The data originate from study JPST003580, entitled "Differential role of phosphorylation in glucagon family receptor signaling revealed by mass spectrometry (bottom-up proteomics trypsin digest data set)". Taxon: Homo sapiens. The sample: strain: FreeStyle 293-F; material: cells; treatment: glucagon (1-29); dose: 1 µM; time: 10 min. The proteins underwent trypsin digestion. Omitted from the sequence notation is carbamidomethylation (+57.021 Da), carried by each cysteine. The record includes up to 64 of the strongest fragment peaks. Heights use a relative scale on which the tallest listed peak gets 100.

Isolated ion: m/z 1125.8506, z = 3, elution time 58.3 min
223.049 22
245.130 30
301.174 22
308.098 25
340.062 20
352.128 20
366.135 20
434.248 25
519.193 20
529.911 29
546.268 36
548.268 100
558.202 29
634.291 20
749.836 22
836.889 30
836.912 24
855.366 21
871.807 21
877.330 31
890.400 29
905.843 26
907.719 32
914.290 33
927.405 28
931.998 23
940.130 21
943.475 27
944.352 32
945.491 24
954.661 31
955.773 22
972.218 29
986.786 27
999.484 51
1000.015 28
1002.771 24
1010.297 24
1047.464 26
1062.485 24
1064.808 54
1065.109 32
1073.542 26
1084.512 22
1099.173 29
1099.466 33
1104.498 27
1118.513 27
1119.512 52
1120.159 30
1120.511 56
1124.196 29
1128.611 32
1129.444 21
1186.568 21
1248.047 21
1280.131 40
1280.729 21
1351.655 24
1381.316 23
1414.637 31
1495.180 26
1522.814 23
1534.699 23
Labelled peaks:
m/z 548.268: b5
m/z 999.484: y18++
m/z 546.268: y5
m/z 1099.466: b19-NH3++
m/z 1414.637: y25++
m/z 245.130: y4++
m/z 836.889: y15++
m/z 1120.159: parent-NH3+++
m/z 1047.464: y10-NH3
m/z 1186.568: y21++
Leading candidate: AIFDTPDEDPNYN[+0.9840]PLPEERPGGFAWGEGQR (40%)